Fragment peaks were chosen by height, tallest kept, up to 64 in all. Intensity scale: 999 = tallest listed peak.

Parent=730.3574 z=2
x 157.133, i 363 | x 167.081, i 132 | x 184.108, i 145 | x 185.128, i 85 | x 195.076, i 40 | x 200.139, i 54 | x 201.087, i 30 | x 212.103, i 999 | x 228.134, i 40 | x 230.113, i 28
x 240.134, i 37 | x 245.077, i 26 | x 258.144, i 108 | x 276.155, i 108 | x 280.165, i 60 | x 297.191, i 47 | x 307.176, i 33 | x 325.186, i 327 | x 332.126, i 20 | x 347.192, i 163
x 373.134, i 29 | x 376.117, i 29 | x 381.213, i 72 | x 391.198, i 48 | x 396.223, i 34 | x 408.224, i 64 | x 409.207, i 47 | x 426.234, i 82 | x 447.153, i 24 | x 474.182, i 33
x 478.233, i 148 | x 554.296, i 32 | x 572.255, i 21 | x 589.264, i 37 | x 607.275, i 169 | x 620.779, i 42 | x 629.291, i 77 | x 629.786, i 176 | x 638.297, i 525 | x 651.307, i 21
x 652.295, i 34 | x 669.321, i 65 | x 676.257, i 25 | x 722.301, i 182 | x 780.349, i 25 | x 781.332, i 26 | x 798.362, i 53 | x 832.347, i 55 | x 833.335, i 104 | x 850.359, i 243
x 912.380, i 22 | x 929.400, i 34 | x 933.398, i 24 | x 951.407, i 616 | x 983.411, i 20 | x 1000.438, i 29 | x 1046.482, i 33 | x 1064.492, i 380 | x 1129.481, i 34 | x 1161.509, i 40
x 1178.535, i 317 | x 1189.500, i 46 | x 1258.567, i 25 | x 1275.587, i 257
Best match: AIPNLTQDEMAEK [secure]
Formula: C61H102N16O23S; Monoisotopic mass: 1458.7024 Da; Precursor error: -1.5 ppm; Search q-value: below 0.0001; Source protein: 2-isopropylmalate synthase (leuA, Q5LWC0); Protein's organism: Ruegeria pomeroyi; Residues the ladder does not order: A1-I2, E12-K13
Interpreted peaks:
y2: 276.16
y3: 347.19
y4: 478.23
y5: 607.28
y6: 722.30
y7: 850.36
y8: 951.41
y9: 1064.49
y10: 1178.54
y11: 1275.59
y11++: 638.30
b2: 185.13
b4: 396.22
y2-H2O: 258.14
y5-H2O: 589.26
y7-H2O: 832.35
y7-NH3: 833.34
y8-H2O: 933.40
y9-H2O: 1046.48
y10-NH3: 1161.51
y11-NH3: 1258.57
y11-H2O++: 629.29
y11-NH3++: 629.79
a2: 157.13
int PN-CO: 184.11
int NL-CO: 200.14
int AE: 201.09
int PN: 212.10
int NL: 228.13
int TQ: 230.11
int DE: 245.08
int IPN: 325.19
int EMA: 332.13
int QDE: 373.13
int DEM: 376.12
int PNLT: 426.23
int DEMA: 447.15
int TQDE: 474.18
int PNLTQ: 554.30
int PNLTQD: 669.32

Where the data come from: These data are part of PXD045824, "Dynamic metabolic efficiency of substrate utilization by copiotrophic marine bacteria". Organisms in this study: Alteromonas macleodii and Ruegeria pomeroyi DSS-3. Sample details: strain: DSS-3; material: cells; medium: acetate. Proteolysis: trypsin. Instrument used: Orbitrap Fusion.